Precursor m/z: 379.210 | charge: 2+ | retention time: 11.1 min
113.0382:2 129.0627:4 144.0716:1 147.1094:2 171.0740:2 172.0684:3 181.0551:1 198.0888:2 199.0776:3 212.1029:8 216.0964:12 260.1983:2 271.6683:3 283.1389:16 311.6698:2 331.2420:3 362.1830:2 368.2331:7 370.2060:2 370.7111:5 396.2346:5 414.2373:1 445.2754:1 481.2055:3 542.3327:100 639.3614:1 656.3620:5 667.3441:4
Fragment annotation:
  147.1094 y1
  260.1983 y2
  331.2420 y3
  445.2754 y4
  542.3327 y5
  271.6683 y5^2+
  656.3620 y6
  216.0964 b2
  639.3614 y6-NH3
  198.0888 b2-H2O
  199.0776 b2-NH3
  481.2055 b5-NH3
  370.2060 precursor-H2O^2+
  370.7111 precursor-NH3^2+
  212.1029 int NP
  283.1389 int PNA
Ranking: {"TNPNAIK": "secure, 99%"}
Modifications: none; Explained intensity: 83%; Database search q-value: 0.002; Precursor neutral mass: 756.405 Da

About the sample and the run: The proteins underwent trypsin digestion.